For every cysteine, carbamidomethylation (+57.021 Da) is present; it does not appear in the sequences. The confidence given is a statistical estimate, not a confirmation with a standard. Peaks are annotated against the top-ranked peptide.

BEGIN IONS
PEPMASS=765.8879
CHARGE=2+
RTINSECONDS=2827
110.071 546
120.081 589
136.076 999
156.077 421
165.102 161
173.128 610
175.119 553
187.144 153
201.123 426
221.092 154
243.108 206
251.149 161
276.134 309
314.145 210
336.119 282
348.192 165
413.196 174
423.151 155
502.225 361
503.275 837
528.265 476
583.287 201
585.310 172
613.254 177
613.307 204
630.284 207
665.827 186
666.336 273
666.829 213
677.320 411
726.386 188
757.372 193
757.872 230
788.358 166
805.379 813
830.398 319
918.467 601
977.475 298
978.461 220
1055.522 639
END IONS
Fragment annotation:
805.379 y7
1055.522 y9
173.128 a2
918.467 y8
120.081 imm F
175.119 y1
110.071 imm H
528.265 y9^2+
201.123 b2
677.320 y6
502.225 y4-NH3
276.134 int FQ
757.872 precursor-NH3^2+ 13C
613.307 b5
583.287 y10-H2O^2+
757.372 precursor-NH3^2+
726.386 b6
665.827 y11^2+
413.196 int FQH
585.310 a5
788.358 y7-NH3
348.192 b3
251.149 int HI
Best match: SIFQHIQSAQSQ[Deamidated]R
Estimated probability: 85%
Other candidates: SIFQHIQSAQ[Deamidated]SQR (15%)
The peaks do not settle the modification site.
Precursor error: +1.7 ppm
Share of listed intensity explained: 61%
Backbone bonds with an ion: 7 of 12
Protein match: Thyroid hormone receptor-associated protein 3 (THRAP3, Q9Y2W1)
Neutral mass: 1529.761 Da
Order not shown by the fragments: S1-I2, S8-Q12

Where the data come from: In terms of species, the sample is from Homo sapiens. The sample: strain: SNU175. Protease: trypsin. MS2 fragmentation method: HCD.